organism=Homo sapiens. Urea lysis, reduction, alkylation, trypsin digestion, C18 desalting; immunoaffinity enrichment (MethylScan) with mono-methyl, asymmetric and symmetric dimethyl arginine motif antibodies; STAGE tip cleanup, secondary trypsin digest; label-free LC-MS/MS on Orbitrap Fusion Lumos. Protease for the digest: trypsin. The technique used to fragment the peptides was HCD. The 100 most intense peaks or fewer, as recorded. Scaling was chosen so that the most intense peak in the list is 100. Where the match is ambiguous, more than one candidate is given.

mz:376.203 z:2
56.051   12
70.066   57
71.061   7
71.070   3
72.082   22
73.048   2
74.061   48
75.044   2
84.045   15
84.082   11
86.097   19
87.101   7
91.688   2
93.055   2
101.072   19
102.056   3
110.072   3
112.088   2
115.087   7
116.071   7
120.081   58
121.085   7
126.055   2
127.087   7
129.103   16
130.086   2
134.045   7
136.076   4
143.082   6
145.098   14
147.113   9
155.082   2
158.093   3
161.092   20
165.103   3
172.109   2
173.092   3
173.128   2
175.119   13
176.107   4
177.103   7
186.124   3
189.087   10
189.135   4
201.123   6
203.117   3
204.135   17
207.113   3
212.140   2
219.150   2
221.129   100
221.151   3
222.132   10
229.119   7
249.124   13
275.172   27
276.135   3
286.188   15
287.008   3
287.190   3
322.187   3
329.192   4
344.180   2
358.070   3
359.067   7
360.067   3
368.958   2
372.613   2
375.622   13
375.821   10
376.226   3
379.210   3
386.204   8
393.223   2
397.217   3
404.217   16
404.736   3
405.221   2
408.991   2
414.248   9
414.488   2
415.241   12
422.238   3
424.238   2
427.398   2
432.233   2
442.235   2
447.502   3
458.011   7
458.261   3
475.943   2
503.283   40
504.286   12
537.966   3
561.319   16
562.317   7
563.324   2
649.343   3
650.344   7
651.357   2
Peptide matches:
  TFVEAGK, 99%
Monoisotopic mass: 750.3912 Da
Bonds covered: 5 of 6
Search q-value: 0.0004
From protein: BRCA2 and CDKN1A-interacting protein (BCCIP, Q9P287)
Protein positions: 225-231
Species: Homo sapiens
Measured neutral mass: 750.391 Da
Matched peaks:
72.08	imm(V)
74.06	a1
84.05	imm(E-H2O)
84.08	imm(K-NH3)
102.06	imm(E)
120.08	imm(F)
121.09	imm(F) 13C
129.10	y1-H2O
130.09	y1-NH3
147.11	y1
186.12	y2-H2O
201.12	internal VE-CO
204.14	y2
221.13	a2
222.13	a2 13C
229.12	internal VE
249.12	b2
275.17	y3
386.20	y4-H2O
404.22	y4
405.22	y4 13C
503.28	y5
504.29	y5 13C